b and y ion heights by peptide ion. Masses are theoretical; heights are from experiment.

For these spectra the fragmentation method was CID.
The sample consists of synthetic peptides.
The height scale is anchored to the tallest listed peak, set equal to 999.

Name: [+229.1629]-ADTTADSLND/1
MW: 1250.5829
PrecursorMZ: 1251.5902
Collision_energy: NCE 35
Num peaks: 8
416.234 140 b2
517.282 50 b3
618.330 110 b4
689.367 120 b5
804.394 999 b6
891.426 230 b7
1004.510 260 b8
1118.553 380 b9

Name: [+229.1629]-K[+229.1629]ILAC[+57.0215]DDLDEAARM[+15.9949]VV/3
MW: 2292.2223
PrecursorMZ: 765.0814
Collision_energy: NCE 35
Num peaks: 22
407.302 250 b3²⁺
442.820 166 b4²⁺
522.836 83 b5²⁺
580.349 666 b6²⁺
587.428 83 b1
591.328 83 y5
637.863 999 b7²⁺
662.365 250 y6
694.405 416 b8²⁺
700.512 166 b2
705.305 500 y12²⁺
740.824 83 y13²⁺
751.918 500 b9²⁺
791.408 166 y7
816.439 333 b10²⁺
851.958 166 b11²⁺
887.477 166 b12²⁺
906.435 83 y8
965.527 166 b13²⁺
1019.519 166 y9
1039.045 83 b14²⁺
1134.546 83 y10

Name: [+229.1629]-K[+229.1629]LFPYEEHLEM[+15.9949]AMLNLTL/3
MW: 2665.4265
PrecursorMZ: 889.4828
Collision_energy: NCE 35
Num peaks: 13
424.294 158 b3²⁺
618.873 105 b6²⁺
751.924 158 b8²⁺
808.466 210 b9²⁺
861.907 158 y14²⁺
872.987 105 b10²⁺
946.505 210 b11²⁺
982.024 421 b12²⁺
1047.544 736 b13²⁺
1104.086 999 b14²⁺
1161.107 789 b15²⁺
1217.649 631 b16²⁺
1268.173 53 b17²⁺

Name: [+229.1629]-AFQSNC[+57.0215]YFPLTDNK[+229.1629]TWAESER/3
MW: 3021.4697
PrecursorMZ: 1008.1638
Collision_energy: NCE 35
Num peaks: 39
301.207 20 b1
391.194 59 y3
448.276 59 b2
520.236 39 y4
576.334 118 b3
591.273 78 y5
618.333 39 y8²⁺
675.354 999 y9²⁺
732.868 78 y10²⁺
777.409 176 b5
783.391 98 y11²⁺
839.934 98 y12²⁺
878.400 78 y7
888.460 372 y13²⁺
937.440 196 b6
961.994 118 y14²⁺
1043.526 78 y15²⁺
1073.046 118 b14²⁺
1100.503 157 b7
1123.541 157 y16²⁺
1180.563 98 y17²⁺
1216.609 59 b16²⁺
1224.079 196 y18²⁺
1235.658 59 y8
1247.572 450 b8
1252.128 215 b17²⁺
1316.649 196 b18²⁺
1344.624 20 b9
1349.701 39 y9
1360.165 59 b19²⁺
1361.642 196 y20²⁺
1424.686 470 b20²⁺
1457.708 39 b10
1464.728 59 y10
1558.756 39 b11
1565.776 39 y11
1673.783 372 b12
1775.913 118 y13
1922.981 39 y14

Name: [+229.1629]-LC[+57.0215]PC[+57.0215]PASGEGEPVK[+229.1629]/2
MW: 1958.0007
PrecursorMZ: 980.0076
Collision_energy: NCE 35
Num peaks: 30
343.254 70 b1
376.276 999 y1
475.344 163 y2
503.285 186 b2
516.282 70 y8²⁺
572.397 383 y3
600.338 139 b3
680.342 70 y11²⁺
701.440 58 y4
728.869 70 y12²⁺
758.461 221 y5
760.368 221 b4
808.884 116 y13²⁺
857.421 116 b5
887.504 174 y6
928.458 325 b6
944.525 372 y7
1015.490 105 b7
1031.557 232 y8
1072.512 174 b8
1102.594 35 y9
1199.647 174 y10
1201.554 116 b9
1258.576 35 b10
1359.678 35 y11
1387.618 360 b11
1456.730 197 y12
1484.671 46 b12
1583.740 221 b13
1616.761 81 y13

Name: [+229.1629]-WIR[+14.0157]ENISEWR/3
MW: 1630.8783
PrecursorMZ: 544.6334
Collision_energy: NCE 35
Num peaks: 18
175.119 20 y1
350.229 20 b3²⁺
361.198 519 y2
414.750 20 b4²⁺
416.250 20 b1
471.772 40 b5²⁺
490.241 20 y3
528.314 40 b6²⁺
529.334 80 b2
571.830 120 b7²⁺
577.273 60 y4
608.825 20 y9²⁺
636.351 999 b8²⁺
690.357 20 y5
699.450 20 b3
729.391 70 b9²⁺
804.400 30 y6
933.442 20 y7

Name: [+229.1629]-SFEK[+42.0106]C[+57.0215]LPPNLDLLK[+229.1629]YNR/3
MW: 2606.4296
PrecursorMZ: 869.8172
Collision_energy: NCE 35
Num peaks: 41
289.162 10 y2
317.202 20 b1
382.213 30 b4²⁺
405.245 20 y4²⁺
452.225 30 y3
462.228 30 b5²⁺
464.271 50 b2
518.329 410 y6²⁺
518.770 190 b6²⁺
567.297 20 b7²⁺
575.843 30 y7²⁺
593.313 150 b3
615.823 10 b8²⁺
632.385 30 y8²⁺
672.845 10 b9²⁺
689.406 30 y9²⁺
729.387 50 b10²⁺
737.933 90 y10²⁺
763.419 170 b4
786.459 999 y11²⁺
809.483 70 y4
843.001 100 y12²⁺
843.442 80 b12²⁺
922.567 60 y5
923.449 410 b5
1008.069 110 y14²⁺
1035.651 130 y6
1036.533 549 b6
1072.590 50 y15²⁺
1078.613 90 b14²⁺
1133.586 90 b7
1146.125 90 y16²⁺
1150.678 60 y7
1160.145 10 b15²⁺
1217.166 150 b16²⁺
1263.762 30 y8
1377.805 20 y9
1457.766 20 b10
1474.858 100 y10
1571.911 170 y11
1572.793 200 b11

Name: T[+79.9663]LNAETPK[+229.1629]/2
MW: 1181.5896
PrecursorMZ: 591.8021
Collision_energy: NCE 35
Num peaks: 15
295.105 50 b2
352.213 20 y4²⁺
376.276 220 y1
409.148 80 b3
444.753 120 y6²⁺
473.328 819 y2
480.185 120 b4
501.295 50 y7²⁺
574.376 999 y3
609.228 160 b5
703.419 160 y4
710.276 230 b6
774.456 150 y5
807.328 20 b7
888.499 50 y6

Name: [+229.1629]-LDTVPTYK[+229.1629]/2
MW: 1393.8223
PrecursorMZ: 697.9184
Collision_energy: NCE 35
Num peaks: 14
343.254 50 b1
376.276 80 y1
458.281 360 b2
539.339 70 y2
559.329 250 b3
640.387 120 y3
658.397 460 b4
737.440 999 y4
755.450 10 b5
836.508 110 y5
856.498 20 b6
937.556 330 y6
1019.561 40 b7
1052.583 140 y7